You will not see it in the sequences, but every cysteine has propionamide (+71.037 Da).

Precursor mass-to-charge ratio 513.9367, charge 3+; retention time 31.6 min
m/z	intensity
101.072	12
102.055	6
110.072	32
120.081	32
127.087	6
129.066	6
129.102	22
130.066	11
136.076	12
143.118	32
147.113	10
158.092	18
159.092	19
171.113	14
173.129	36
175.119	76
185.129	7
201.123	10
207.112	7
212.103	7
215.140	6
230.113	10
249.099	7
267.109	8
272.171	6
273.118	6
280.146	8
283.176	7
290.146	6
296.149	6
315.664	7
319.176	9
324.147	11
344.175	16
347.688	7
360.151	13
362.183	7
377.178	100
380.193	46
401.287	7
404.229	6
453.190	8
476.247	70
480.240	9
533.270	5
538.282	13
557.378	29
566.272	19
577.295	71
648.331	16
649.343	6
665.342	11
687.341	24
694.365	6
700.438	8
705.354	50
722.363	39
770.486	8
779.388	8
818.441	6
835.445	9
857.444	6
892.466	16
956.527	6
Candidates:
* IEHWVGLGATVSDR	99%
Elemental formula: C68H106N20O21; Error: +2.7 ppm; Matched intensity: 80%; Bond coverage: 12 of 13; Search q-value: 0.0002; Residues the ladder does not order: I1-E2
Marked peaks: 175.119: y1, 290.146: y2, 377.178: y3, 476.247: y4, 577.295: y5, 648.331: y6, 705.354: y7, 818.441: y8, 649.343: y12^2+, 380.193: b3, 566.272: b4, 665.342: b5, 722.363: b6, 835.445: b7, 892.466: b8, 158.092: y1-17, 273.118: y2-17, 360.151: y3-17, 230.113: y4-17^2+, 280.146: y5-18^2+, 315.664: y6-18^2+, 687.341: y7-18, 344.175: y7-18^2+, 857.444: y9-18, 362.183: b3-18, 215.140: a2, 538.282: a4, 694.365: a6, 101.072: internal-GA-28, 129.066: internal-GA, 143.118: internal-GL-28, 171.113: internal-GL, 173.129: internal-TV-28, 201.123: internal-TV, 249.099: internal-EH-18, 267.109: internal-EH, 296.149: internal-HW-28, 324.147: internal-HW, 453.190: internal-EHW, 480.240: internal-HWVG, 102.055: immonium E, 110.072: immonium H, 159.092: immonium W

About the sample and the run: The peptides result from digestion with trypsin. Instrument for these spectra: Q Exactive.